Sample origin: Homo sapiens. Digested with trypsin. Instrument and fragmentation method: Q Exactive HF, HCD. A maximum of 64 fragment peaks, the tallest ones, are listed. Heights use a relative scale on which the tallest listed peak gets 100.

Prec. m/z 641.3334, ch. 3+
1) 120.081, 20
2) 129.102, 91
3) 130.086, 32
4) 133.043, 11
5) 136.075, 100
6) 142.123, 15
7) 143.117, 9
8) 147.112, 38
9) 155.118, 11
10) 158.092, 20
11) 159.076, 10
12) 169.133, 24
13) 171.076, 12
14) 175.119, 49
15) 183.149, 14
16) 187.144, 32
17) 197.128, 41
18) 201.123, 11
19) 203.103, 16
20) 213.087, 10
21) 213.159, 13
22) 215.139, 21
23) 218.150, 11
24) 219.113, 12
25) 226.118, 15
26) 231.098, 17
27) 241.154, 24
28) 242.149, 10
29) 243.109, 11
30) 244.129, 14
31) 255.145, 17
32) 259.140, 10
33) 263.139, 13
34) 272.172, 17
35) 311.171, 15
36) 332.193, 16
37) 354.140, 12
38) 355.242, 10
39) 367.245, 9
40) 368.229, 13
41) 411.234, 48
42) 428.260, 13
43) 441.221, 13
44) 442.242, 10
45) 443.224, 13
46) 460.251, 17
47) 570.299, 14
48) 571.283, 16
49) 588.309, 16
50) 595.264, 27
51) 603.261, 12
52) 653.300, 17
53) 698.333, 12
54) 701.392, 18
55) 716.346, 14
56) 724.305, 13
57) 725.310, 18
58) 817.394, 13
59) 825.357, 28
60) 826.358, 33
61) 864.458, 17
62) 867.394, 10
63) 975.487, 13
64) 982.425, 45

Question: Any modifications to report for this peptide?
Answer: Negative.

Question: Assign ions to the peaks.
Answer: y1+ at 147.112 | y2+ at 218.150 | y3+ at 332.193 | y4+ at 460.251 | y5+ at 588.309 | y6+ at 701.392 | y7+ at 864.458 | b2+ at 215.139 | b6+ at 716.346 | b7+ at 817.394 | y1-H2O+ at 129.102 | y1-NH3+ at 130.086 | y2-NH3+ at 201.123 | y4-H2O+ at 442.242 | y4-NH3+ at 443.224 | y5-NH3+ at 571.283 | y8-NH3+ at 975.487 | b2-H2O+ at 197.128 | b6-H2O+ at 698.333 | a2+ at 187.144 | Y immonium at 136.075

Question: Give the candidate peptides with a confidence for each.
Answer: LTEDKETLQYLQQNAK, probability 99%

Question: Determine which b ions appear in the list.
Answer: b2, b6 and b7.